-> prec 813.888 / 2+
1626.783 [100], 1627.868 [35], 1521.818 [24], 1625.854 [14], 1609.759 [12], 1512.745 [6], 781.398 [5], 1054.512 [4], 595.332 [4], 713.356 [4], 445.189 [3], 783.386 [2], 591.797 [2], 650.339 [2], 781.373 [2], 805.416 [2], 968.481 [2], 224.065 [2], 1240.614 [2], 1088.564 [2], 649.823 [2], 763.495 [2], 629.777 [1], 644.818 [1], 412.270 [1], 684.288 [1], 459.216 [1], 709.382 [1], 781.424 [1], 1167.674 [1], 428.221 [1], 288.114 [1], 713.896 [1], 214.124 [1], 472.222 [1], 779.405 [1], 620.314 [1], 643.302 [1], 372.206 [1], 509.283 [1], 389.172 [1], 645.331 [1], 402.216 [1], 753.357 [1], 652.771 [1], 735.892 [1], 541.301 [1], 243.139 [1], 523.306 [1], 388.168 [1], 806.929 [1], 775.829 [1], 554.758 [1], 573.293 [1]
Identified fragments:
- y5+, 595.332
- y7+ +GE, 781.373
- y9+ +SW, 1054.512
- y10++ +K, 591.797
- y11++ +G, 620.314
- y12++ +W, 713.356
- y13+ +S, 1512.745
- b3+ +NSW, 388.168
- b4+ +G, 445.189
- b5+ +K, 573.293
- b6-NH3+, 643.302
- precursor+, 1626.783
Matches:
  NSWGKSWGESGYLR | 0.90
Formula: C73H103N21O22; Theoretical neutral mass: 1625.7587 Da; Cleavages seen: 7 of 13; Observed mass: 1625.761 Da

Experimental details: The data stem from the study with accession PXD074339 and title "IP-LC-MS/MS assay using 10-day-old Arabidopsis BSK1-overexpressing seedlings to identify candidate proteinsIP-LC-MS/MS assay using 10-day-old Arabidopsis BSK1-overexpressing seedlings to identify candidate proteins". Material from Arabidopsis thaliana was analysed. Sample conditions: material: seedlings; time: 10 days; extract: anti-GFP immunoprecipitation. Peptides were produced with trypsin as the protease. Acquisition details: instrument timsTOF Pro, fragmentation CID.